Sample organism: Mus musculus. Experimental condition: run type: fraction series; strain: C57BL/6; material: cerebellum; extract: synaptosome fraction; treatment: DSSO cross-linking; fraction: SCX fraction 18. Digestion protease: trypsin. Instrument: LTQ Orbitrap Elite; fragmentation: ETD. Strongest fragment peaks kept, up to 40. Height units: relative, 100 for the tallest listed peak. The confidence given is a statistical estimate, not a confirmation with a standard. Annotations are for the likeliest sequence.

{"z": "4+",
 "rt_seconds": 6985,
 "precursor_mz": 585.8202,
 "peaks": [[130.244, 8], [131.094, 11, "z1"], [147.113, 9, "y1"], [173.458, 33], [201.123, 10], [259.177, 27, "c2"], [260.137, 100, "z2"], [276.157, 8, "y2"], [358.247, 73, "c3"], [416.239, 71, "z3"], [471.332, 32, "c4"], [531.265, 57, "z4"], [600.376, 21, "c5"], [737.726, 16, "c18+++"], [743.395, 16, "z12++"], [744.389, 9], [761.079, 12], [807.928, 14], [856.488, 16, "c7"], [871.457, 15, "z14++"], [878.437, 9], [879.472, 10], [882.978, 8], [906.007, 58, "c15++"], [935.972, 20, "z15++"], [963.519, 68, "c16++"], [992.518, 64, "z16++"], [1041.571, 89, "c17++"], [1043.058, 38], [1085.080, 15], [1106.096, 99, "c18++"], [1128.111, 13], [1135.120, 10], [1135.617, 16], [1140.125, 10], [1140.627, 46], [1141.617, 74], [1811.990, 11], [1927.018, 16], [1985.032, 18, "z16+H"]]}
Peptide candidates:
1. LQVIEQQNIIDELTRDREK (confidence 99%)
Modifications: none
Precursor mass error: +3.1 ppm
Matched intensity: 71%
Bond coverage: 9 of 18
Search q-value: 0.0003
Source protein: Janus kinase and microtubule interacting protein 2 (Jakmip2, D3YXK0)
Location: 394-412
Measured neutral mass: 2339.252 Da
Order not shown by the fragments: L1-Q2, N8-R15